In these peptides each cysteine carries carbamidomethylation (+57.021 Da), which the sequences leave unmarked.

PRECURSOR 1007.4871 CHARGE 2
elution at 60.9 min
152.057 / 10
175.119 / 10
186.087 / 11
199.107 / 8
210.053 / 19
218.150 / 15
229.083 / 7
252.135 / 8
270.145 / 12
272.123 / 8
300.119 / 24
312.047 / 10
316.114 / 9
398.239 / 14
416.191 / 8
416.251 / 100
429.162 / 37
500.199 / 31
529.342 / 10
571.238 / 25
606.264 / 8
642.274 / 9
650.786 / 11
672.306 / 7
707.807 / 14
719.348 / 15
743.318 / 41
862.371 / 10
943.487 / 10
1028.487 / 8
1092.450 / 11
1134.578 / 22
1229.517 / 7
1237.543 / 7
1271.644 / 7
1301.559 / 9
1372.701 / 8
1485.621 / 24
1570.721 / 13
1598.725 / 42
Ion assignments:
m/z 218.150: y2 +AK
m/z 416.251: y4 +PT
m/z 529.342: y5 +I
m/z 1134.578: y11
m/z 1271.644: y12 +H
m/z 1372.701: y13 +T
m/z 229.083: b2 +[Acetyl]-AD
m/z 300.119: b3 +A
m/z 429.162: b4 +E
m/z 500.199: b5 +A
m/z 571.238: b6 +A
m/z 642.274: b7 +A
m/z 743.318: b8 +T
m/z 1092.450: b11 +HPD
m/z 1229.517: b12 +H
m/z 707.807: b14^2+ +GQ
m/z 1485.621: b15 +A
m/z 1598.725: b16 +I
m/z 398.239: y4-18
m/z 862.371: b9-18
m/z 606.264: b12-18^2+
m/z 272.123: a3
m/z 1570.721: a16
m/z 186.087: GQ internal
m/z 199.107: PT internal
m/z 252.135: PTA-18 internal
m/z 270.145: PTA internal
m/z 316.114: DAE internal
Putative peptide: [Acetyl]-ADAEAAATHPDHGQAIPTAK
Certainty: 99%
Theoretical neutral mass: 2012.9552 Da
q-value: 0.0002
Protein match: Mitochondrial import inner membrane translocase subunit Tim21 (CELE_F32A11.1, O62198)
Position in protein: 2-21
Taxon: Caenorhabditis elegans
Neutral mass: 2012.960 Da

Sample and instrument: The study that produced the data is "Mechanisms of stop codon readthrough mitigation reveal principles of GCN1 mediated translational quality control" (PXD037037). Organisms in this study: Caenorhabditis elegans and Homo sapiens. The digesting enzyme was trypsin. These are HCD spectra acquired on Q Exactive HF.